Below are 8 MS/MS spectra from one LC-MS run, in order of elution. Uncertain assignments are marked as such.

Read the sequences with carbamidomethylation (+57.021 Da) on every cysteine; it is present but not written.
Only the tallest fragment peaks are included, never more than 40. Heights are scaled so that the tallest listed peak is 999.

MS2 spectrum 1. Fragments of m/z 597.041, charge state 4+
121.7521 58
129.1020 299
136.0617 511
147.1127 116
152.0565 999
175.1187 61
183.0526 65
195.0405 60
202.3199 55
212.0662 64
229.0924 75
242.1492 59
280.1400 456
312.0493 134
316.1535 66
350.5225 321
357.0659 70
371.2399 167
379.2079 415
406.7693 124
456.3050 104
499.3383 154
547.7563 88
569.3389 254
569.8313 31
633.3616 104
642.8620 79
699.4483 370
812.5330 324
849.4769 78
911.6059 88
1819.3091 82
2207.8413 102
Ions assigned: {"175.1187": "y1+", "371.2399": "y3+", "499.3383": "y4+", "699.4483": "y6+", "812.5330": "y7+", "406.7693": "y7++", "911.6059": "y8+", "456.3050": "y8++", "280.1400": "b3+", "379.2079": "b4+", "569.3389": "y10-NH3++", "633.3616": "y11-H2O++"}
Best hit: AAHVPENS(ph)DTEQDVLTVKPVR (confidence 0.60); or AAHVPENSDT(ph)EQDVLTVKPVR (confidence 0.30)
The site of the modification is ambiguous.
Source protein: Zinc finger protein 106 (ZNF106, Q9H2Y7)

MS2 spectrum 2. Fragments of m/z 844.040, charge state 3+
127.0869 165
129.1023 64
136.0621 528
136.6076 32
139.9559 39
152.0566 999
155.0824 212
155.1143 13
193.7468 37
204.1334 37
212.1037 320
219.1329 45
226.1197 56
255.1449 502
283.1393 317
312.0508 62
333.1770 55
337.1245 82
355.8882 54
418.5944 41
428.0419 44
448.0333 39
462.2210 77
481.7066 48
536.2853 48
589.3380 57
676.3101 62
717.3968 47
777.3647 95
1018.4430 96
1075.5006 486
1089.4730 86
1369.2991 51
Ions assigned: {"204.1334": "y2+", "333.1770": "y3+", "462.2210": "y4+", "676.3101": "y6+", "777.3647": "y7+", "155.0824": "b2+", "212.1037": "b3+", "283.1393": "b4+", "129.1023": "y1-H2O+", "1018.4430": "y10-H3PO4+", "1089.4730": "y11-H3PO4+", "1075.5006": "y21-H3PO4++", "127.0869": "a2+", "255.1449": "a4+", "226.1197": "int(PGA)"}
Best hit: GPGAPGLAHLQESQAGS(ph)DTDVEEGK (confidence 0.85); or other (confidence 0.15)
PTMs: phosphorylation on S17 | Source protein: Mediator of DNA damage checkpoint protein 1 (MDC1, Q14676) | Residues whose order the peaks leave open: G1-P2, P5-D18, D20-V21, G24-K25

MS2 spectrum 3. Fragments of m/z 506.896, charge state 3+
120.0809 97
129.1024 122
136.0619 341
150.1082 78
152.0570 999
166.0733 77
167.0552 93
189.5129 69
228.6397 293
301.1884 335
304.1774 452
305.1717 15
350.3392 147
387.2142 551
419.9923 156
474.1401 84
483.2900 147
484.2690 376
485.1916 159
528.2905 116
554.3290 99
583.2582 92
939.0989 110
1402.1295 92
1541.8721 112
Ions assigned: {"301.1884": "y3+", "304.1774": "b2+", "485.1916": "b3+", "129.1024": "y1-H2O+", "483.2900": "y5-H3PO4+", "554.3290": "y6-H3PO4+", "387.2142": "b3-H3PO4+", "484.2690": "b4-H3PO4+", "120.0809": "imm(F)"}
Best hit: RFT(ph)PPSTALS(ph)PGK (confidence 0.98)
PTMs: phosphorylation on T3 and phosphorylation on S10 | Source protein: Runt-related transcription factor 1 (RUNX1, Q01196) | Residues whose order the peaks leave open: R1-F2, P4-S10, P11-K13

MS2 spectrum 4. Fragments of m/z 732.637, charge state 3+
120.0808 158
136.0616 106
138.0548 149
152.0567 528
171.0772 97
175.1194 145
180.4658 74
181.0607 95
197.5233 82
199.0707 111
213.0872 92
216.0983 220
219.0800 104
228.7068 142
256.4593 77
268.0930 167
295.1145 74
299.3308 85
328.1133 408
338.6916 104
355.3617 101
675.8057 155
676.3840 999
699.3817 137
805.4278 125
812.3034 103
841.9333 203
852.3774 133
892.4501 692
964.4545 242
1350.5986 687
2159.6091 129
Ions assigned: {"175.1194": "y1+", "676.3840": "y5+", "338.6916": "y5++", "805.4278": "y6+", "892.4501": "y7+", "1350.5986": "y11+", "675.8057": "y11++", "216.0983": "b2+", "199.0707": "b2-NH3+", "213.0872": "int(PD)", "219.0800": "int(MS)", "328.1133": "int(PDD)", "120.0808": "imm(F)"}
Best hit: SQS(ph)TTFNPDDMSEPEFKR (confidence 0.35); or SQST(ph)TFNPDDMSEPEFKR (confidence 0.25); or SQSTT(ph)FNPDDMSEPEFKR (confidence 0.25)
The site of the modification is ambiguous.
Source protein: Liprin-beta-1 (PPFIBP1, Q86W92)

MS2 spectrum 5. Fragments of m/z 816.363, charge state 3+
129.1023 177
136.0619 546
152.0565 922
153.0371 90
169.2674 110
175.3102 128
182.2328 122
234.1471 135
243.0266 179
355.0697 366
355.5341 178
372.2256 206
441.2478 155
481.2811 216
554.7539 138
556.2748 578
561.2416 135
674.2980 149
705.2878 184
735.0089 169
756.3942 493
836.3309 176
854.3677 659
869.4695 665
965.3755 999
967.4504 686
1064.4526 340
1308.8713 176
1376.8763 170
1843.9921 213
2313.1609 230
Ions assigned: {"372.2256": "y3+", "854.3677": "y7+", "967.4504": "y8+", "705.2878": "b6+", "836.3309": "b7+", "965.3755": "b8+", "1064.4526": "b9+", "129.1023": "y1-H2O+", "441.2478": "y4-H3PO4+", "556.2748": "y5-H3PO4+", "756.3942": "y7-H3PO4+", "869.4695": "y8-H3PO4+"}
Best hit: KECSEAMEVETSVISIDS(ph)PQK (confidence 0.90)
PTMs: phosphorylation on S18 | Source protein: TP53-binding protein 1 (TP53BP1, Q12888) | Residues whose order the peaks leave open: K1-A6, E10-V13, S15-S18, P19-K21

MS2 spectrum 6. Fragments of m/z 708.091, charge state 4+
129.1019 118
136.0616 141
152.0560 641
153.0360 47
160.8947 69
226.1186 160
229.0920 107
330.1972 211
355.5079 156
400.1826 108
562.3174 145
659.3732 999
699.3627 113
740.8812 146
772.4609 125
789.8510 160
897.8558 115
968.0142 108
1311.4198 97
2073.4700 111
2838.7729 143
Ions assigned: {"562.3174": "y5+", "659.3732": "y6+", "772.4609": "y7+", "129.1019": "y1-H2O+", "226.1186": "b2-H2O+", "699.3627": "b13-H3PO4++", "789.8510": "b14-H3PO4++", "400.1826": "int(PSSQ)"}
Best hit: KDLS(ph)LGLDDSRTNT(ph)PQGVLPSSQLK (confidence 0.25); or KDLSLGLDDS(ph)RTNT(ph)PQGVLPSSQLK (confidence 0.20); or KDLSLGLDDSRT(ph)NT(ph)PQGVLPSSQLK (confidence 0.10); or other (confidence 0.45)
The site of the modification is ambiguous.

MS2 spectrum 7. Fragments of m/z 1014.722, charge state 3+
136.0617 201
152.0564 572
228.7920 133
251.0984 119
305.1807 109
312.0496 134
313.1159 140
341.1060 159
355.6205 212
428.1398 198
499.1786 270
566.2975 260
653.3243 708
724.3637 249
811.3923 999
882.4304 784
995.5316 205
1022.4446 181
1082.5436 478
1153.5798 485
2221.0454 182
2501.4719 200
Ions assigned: {"305.1807": "y3+", "566.2975": "y6+", "653.3243": "y7+", "724.3637": "y8+", "811.3923": "y9+", "882.4304": "y10+", "1082.5436": "y12+", "1153.5798": "y13+", "313.1159": "b3-H3PO4+", "428.1398": "b4-H3PO4+", "499.1786": "b5-H3PO4+"}
Best hit: DS(ph)QDASAEQS(ph)DHDDEVASLASASGGFGTK (confidence 0.55); or DS(ph)QDAS(ph)AEQSDHDDEVASLASASGGFGTK (confidence 0.30); or other (confidence 0.15)
The site of the modification is ambiguous.
Source protein: Enhancer of mRNA-decapping protein 4 (EDC4, Q6P2E9)

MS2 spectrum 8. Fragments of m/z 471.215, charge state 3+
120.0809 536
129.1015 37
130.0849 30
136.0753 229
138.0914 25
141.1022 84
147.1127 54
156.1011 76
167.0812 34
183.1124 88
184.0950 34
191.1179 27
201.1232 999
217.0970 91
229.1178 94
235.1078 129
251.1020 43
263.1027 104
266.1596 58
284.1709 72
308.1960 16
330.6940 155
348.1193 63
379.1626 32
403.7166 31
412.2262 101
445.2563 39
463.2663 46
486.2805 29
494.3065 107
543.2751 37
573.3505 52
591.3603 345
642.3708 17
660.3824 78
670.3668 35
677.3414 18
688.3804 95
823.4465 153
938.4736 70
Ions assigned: {"147.1127": "y1+", "284.1709": "y2+", "494.3065": "y4+", "591.3603": "y5+", "229.1178": "b2+", "129.1015": "y1-H2O+", "130.0849": "y1-NH3+", "266.1596": "y2-H2O+", "660.3824": "y6-H3PO4+", "330.6940": "y6-H3PO4++", "823.4465": "y7-H3PO4+", "412.2262": "y7-H3PO4++", "938.4736": "y8-H3PO4+", "543.2751": "y9-H3PO4++", "201.1232": "a2+", "235.1078": "int(FD-CO)", "263.1027": "int(FD)", "308.1960": "int(PPL)", "445.2563": "int(PPLH)", "120.0809": "imm(F)", "136.0753": "imm(Y)"}
Best hit: DLFDYS(ph)PPLHK (confidence 0.99)
PTMs: phosphorylation on S6 | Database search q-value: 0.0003 | Source protein: Bcl-2-associated transcription factor 1 (BCLAF1, Q9NYF8) | Residues whose order the peaks leave open: D1-L2, F3-S6, P8-L9

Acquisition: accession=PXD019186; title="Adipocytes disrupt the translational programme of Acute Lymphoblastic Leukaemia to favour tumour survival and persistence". Sample organism: Homo sapiens. The study asks how bone marrow adipocytes change the signalling of acute lymphoblastic leukaemia cells. Nalm-6 cells were co-cultured with 3T3-L1 adipocytes or pre-adipocytes for 24 or 72 h, then profiled by label-free phosphoproteomics. There were two biological replicates per condition, each injected twice. Conditions of this sample: strain: Nalm-6; material: leukaemia cells isolated from co-culture; health: acute lymphoblastic leukaemia; medium: RPMI 1640 with 10% FBS; extract: phosphopeptides (TiO2 enrichment). The enzyme used for digestion was trypsin. MS/MS acquired on Q Exactive.